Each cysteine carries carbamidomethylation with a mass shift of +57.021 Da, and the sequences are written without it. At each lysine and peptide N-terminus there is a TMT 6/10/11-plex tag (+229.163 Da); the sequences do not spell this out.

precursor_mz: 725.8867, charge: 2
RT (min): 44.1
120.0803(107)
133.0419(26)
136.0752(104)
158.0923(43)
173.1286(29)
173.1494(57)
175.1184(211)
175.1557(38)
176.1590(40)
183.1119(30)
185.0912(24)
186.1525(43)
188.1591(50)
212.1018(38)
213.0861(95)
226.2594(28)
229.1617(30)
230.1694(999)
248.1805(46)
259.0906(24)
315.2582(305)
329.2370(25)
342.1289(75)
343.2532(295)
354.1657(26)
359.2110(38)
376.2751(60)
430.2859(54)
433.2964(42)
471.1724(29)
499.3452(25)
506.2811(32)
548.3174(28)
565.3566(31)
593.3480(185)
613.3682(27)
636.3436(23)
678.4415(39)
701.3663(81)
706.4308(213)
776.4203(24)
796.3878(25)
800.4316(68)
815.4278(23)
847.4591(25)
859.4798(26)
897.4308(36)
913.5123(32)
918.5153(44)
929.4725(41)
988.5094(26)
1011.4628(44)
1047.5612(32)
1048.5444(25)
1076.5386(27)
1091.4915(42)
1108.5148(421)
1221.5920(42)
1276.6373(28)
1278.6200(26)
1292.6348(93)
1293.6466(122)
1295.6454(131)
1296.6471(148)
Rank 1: LPNTCNFSIR
Estimated probability: 99%
Other candidates: nothing close
Molecular formula: C60[13C]4H104N17[15N]O18S; Calculated mass: 1449.7601 Da; Precursor error: -0.9 ppm; Explained intensity: 51%; Protein match: Selenocysteine lyase (SCLY, Q96I15); Location: 355-364; Protein's organism: Homo sapiens; Order not fixed by the main ion series: T4-C5, S8-I9
Interpreted peaks: 120.0803 imm F | 133.0419 imm C(cam) | 158.0923 y1-NH3 | 175.1184 y1 | 230.1694 tag ion | 315.2582 a1 | 343.2532 b1 | 636.3436 y5 | 815.4278 b5 | 897.4308 y7 | 929.4725 b6 | 1011.4628 y8 | 1048.5444 a7 | 1076.5386 b7 | 1091.4915 y9-NH3 | 1108.5148 y9 | 1276.6373 b9

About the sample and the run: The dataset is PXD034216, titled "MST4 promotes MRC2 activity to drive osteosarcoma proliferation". This one is from Homo sapiens. Sample details: strain: SaOS-2; material: osteosarcoma cells; tmt mix: MST4 overexpression and empty vector control, three replicates each. Peptides were generated by digestion with trypsin. MS/MS on Orbitrap Fusion, fragmentation by HCD.